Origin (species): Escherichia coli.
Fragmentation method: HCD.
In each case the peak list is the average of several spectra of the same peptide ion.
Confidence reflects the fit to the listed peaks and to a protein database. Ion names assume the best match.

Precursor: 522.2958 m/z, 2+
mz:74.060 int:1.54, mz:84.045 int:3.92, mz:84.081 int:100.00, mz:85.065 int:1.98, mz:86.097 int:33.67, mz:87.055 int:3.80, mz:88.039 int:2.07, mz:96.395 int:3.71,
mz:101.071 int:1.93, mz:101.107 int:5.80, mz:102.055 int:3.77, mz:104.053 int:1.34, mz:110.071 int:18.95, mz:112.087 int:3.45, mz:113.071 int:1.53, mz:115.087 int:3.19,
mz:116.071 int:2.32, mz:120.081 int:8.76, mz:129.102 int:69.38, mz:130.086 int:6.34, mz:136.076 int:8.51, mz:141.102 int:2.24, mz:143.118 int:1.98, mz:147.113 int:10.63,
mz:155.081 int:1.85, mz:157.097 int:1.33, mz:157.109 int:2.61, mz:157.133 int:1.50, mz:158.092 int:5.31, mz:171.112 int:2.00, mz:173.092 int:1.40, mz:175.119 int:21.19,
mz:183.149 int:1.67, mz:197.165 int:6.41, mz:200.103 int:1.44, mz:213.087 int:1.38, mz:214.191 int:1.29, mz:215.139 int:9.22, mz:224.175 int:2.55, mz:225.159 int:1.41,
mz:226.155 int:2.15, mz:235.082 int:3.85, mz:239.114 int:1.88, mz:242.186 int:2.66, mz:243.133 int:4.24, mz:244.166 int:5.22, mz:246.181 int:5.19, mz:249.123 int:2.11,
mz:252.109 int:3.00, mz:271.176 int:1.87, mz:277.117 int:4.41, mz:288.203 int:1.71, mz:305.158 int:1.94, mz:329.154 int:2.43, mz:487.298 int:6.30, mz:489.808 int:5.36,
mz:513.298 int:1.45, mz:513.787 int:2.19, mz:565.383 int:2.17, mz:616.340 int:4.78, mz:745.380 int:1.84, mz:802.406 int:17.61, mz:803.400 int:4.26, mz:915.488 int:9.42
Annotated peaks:
y1 +R	175.119
y2 +L	288.203
y5 +GAA	487.298
y6 +E	616.340
y7 +E	745.380
y8 +G	802.406
y9 +L	915.488
b2 +KL	242.186
y1-H2O	157.109
y1-NH3	158.092
y2-NH3	271.176
b2-H2O	224.175
b2-NH3	225.159
a1	101.107
a2	214.191
prec-NH3^2	513.787
internal-GAA	200.103
Imm-E-H2O	84.045
Imm-K-NH3	84.081
Imm-L/I	86.097
Imm-E	102.055
Imm-R-NH3	112.087
y8 13C	803.400
Proposed sequence: KLGEEGAALR
Reliability: firm
Molecular formula: C44H78N14O15; Calculated monoisotopic mass: 1042.5771 Da; Explained intensity: 52%; Backbone bonds with an ion: 7 of 9; Stretches of unproven order: G6-A8